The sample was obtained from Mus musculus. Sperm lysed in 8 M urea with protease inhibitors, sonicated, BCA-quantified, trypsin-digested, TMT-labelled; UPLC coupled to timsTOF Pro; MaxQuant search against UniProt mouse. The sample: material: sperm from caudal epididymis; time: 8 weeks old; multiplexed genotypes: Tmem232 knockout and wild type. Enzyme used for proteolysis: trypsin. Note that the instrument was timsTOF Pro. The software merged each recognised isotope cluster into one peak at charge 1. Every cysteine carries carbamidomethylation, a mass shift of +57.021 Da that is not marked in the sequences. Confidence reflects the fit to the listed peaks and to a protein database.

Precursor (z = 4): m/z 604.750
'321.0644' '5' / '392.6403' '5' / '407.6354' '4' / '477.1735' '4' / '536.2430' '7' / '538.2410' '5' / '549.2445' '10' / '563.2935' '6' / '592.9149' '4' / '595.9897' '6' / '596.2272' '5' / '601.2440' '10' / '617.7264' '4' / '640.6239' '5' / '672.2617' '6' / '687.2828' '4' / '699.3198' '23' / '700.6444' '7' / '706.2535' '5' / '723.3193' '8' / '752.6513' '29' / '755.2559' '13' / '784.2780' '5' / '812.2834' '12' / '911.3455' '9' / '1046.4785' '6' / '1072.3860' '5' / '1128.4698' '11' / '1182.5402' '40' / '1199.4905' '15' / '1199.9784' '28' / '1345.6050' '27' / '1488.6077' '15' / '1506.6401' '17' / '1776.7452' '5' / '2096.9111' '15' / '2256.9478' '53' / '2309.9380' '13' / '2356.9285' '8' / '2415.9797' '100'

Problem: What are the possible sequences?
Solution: CCYRDGVCYHQRPDENMR
P(correct): 99%

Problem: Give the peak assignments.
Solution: 549.2445: y4; 1182.5402: y9; 1345.6050: y10; 1776.7452: y14; 592.9149: y14+++; 699.3198: y16+++; 1128.4698: y17++; 752.6513: y17+++; 321.0644: b2; 755.2559: b5; 812.2834: b6; 911.3455: b7; 617.7264: b9++; 1488.6077: y11-NH3; 784.2780: a6; 2415.9797: precursor

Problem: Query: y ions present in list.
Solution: y4, y9, y10, y14, y16 and y17.

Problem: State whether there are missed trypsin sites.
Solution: 1 missed: after R4.

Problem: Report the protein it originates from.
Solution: Transmembrane protein 190 (Tmem190, Q9D2E9), residues 60 to 77.

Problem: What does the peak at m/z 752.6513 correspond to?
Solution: What appears at m/z 752.6513 is y17+++, namely the last 17 residues (CYRDGVCYHQRPDENMR), charge 3+.